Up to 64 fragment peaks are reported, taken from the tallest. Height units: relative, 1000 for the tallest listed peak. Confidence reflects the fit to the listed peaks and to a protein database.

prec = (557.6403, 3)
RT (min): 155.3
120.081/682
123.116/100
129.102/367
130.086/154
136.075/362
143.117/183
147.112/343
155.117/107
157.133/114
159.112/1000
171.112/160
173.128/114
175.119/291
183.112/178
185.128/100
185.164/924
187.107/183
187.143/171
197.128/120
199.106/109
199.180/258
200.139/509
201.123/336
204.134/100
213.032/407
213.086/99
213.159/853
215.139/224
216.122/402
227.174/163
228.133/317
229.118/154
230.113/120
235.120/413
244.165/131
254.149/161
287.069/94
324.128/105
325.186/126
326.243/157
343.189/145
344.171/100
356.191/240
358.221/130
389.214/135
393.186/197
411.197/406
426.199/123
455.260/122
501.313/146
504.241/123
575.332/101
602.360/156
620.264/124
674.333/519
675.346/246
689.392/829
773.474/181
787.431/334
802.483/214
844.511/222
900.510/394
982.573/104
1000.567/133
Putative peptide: NLQVTDPTISTLNVR (prob. 99%)
Modified residues: none | Formula: C71H123N21O25 | Precursor error: -0.5 ppm | Bonds covered: 9 of 14 | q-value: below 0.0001 | Protein match: Collagen alpha-1(XII) chain (col12a1b, A0A8M6YUY1) | Location: 2125-2139 | Taxon: Danio rerio | Measured neutral mass: 1669.899 Da
Peak labels: y1 (175.119) | y4 (501.313) | y5 (602.360) | y6 (689.392) | y7 (802.483) | y9 (1000.567) | b2 (228.133) | b3 (356.191) | b4 (455.260) | y9-H2O (982.573) | a2 (200.139)
Probably co-isolated: IVLLGLDNAGK, charge 2, m/z 556.84; its peaks: y1 (147.112) | y2 (204.134) | b2 (213.159) | b3 (326.243) | y4 (389.214) | y5 (504.241) | y8 (787.431) | y9 (900.510)

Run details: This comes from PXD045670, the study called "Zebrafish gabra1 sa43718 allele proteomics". Source species: Danio rerio. Sample details: material: whole brain homogenate. Proteins were subjected to digestion with trypsin. Data were collected on Q Exactive.